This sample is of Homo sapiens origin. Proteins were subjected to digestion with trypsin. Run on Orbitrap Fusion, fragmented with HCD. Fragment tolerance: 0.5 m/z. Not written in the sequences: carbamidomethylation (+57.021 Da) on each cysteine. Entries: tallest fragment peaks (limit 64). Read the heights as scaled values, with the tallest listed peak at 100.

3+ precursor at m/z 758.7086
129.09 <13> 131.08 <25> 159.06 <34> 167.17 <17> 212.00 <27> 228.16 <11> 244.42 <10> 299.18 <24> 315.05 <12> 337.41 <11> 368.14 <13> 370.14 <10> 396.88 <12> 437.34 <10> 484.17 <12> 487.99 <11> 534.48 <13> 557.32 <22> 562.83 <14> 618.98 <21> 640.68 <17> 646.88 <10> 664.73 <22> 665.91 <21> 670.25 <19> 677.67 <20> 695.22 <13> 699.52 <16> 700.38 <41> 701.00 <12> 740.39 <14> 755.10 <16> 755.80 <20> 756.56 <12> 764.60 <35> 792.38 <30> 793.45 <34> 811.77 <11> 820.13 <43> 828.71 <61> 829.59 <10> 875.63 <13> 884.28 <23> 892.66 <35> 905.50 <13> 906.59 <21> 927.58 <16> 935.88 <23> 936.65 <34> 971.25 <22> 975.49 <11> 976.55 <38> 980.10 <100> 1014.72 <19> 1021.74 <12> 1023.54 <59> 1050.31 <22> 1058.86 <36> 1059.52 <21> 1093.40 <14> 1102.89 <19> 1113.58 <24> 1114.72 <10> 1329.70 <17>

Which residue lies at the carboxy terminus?
Residue: lysine (K).

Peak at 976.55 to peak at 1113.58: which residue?
Measured gap 137.03 versus residue mass 137.06: a match to histidine (H).

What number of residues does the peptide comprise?
It has 22 residues.

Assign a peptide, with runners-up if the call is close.
ASASSSQQQASQHALSSEVSRK
P(correct): 99%

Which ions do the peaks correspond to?
y1-H2O at 129.09 | a2 at 131.08 | b2 at 159.06 | b3-H2O at 212.00 | b4-H2O at 299.18 | y7(2+) at 396.88 | y10(2+) at 557.32 | y12(2+) at 664.73 | y13(2+) at 700.38 | y14(2+) at 764.60 | y7 at 792.38 | y15(2+) or b17(2+) at 828.71 | y16(2+) at 892.66 | y8 at 905.50 | y17(2+) at 935.88 | y9 at 976.55 | y20(2+) at 1058.86 | y10 at 1113.58 | y10+i at 1114.72

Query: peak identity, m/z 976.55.
For m/z 976.55, the assignment is y9: the last 9 residues (ALSSEVSRK), charge 1+.